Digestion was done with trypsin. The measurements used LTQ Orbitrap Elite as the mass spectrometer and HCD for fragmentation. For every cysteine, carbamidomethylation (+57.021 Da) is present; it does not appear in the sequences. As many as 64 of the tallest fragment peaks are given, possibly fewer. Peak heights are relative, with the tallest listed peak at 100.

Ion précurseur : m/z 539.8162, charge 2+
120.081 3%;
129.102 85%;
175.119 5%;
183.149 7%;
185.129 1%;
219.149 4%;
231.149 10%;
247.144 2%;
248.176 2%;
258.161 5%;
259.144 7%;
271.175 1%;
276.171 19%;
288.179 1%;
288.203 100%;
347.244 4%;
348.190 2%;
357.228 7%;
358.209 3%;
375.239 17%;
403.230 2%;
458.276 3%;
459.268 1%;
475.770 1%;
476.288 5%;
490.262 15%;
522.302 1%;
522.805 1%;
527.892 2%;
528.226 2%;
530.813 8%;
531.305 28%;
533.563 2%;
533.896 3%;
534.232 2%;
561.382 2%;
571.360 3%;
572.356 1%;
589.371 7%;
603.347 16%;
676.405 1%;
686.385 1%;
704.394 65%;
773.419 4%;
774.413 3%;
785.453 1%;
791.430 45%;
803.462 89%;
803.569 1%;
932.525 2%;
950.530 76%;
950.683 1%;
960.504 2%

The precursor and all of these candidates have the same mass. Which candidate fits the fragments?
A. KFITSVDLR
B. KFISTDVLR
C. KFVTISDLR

C - KFVTISDLR.

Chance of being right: 99%
Annotated peaks:
m/z 288.20: y2
m/z 803.46: y7
m/z 950.53: y8
m/z 704.39: y6
m/z 791.43: b7
m/z 531.31: precursor-NH3 2+
m/z 276.17: b2
m/z 375.24: b3
m/z 603.35: y5
m/z 490.26: y4
m/z 530.81: precursor-H2O 2+
m/z 589.37: b5
m/z 259.14: b2-NH3
m/z 357.23: b3-H2O
m/z 175.12: y1
m/z 258.16: b2-H2O
m/z 476.29: b4
m/z 773.42: b7-H2O
m/z 219.15: int FV-CO
m/z 347.24: a3
m/z 358.21: b3-NH3
m/z 120.08: Imm-F
m/z 458.28: b4-H2O
m/z 571.36: b5-H2O
m/z 247.14: int FV
m/z 403.23: y3
m/z 248.18: a2
m/z 348.19: int FVT
m/z 932.53: y8-H2O
m/z 785.45: y7-H2O
m/z 271.18: y2-NH3
m/z 676.41: b6
m/z 686.39: y6-H2O
m/z 475.77: y8 2+